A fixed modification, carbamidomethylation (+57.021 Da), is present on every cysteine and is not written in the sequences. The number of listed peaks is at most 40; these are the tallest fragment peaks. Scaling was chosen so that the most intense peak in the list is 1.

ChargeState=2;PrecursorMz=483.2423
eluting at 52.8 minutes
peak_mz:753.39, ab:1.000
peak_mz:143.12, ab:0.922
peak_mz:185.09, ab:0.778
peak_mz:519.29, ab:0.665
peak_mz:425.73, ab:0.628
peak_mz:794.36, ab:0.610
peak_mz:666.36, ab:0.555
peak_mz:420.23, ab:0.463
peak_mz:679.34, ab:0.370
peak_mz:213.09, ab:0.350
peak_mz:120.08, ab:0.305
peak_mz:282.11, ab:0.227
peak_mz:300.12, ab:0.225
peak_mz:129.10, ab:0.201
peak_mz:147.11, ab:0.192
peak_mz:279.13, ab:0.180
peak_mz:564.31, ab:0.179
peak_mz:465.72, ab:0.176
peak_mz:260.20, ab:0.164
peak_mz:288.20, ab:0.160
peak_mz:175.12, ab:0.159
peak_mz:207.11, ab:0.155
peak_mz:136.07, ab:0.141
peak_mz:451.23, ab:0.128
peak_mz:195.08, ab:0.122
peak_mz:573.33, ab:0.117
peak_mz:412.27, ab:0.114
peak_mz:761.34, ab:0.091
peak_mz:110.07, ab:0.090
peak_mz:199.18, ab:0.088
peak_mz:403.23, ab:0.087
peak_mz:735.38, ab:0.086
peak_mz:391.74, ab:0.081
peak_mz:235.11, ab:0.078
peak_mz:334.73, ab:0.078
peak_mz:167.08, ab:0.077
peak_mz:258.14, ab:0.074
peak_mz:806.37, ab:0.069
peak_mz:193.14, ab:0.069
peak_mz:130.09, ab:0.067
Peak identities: y1 +K = 147.11 | y2 +L = 260.20 | y3 +C = 420.23 | y4 +V = 519.29 | y5 +F = 666.36 | y6 +S = 753.39 | y7²⁺ +P = 425.73 | b2 +DP = 213.09 | b3 +S = 300.12 | y1-H2O = 129.10 | y1-NH3 = 130.09 | y6-H2O = 735.38 | b2-H2O = 195.08 | b3-H2O = 282.11 | a2 = 185.09 | internal SF-CO = 207.11 | internal SF = 235.11 | Imm-F = 120.08
Best match: DPSFVCLK
Match probability: 99%
Mods: only the fixed ones
Monoisotopic mass: 964.4688 Da
Matched intensity: 61%
Cleavages seen: 7 of 7
Measured neutral mass: 964.470 Da
Termini: one end was not made by the enzyme

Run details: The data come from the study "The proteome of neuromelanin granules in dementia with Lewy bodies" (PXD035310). Source species: Homo sapiens. Peptides were produced with trypsin as the protease. Acquisition: HCD on Orbitrap Fusion Lumos.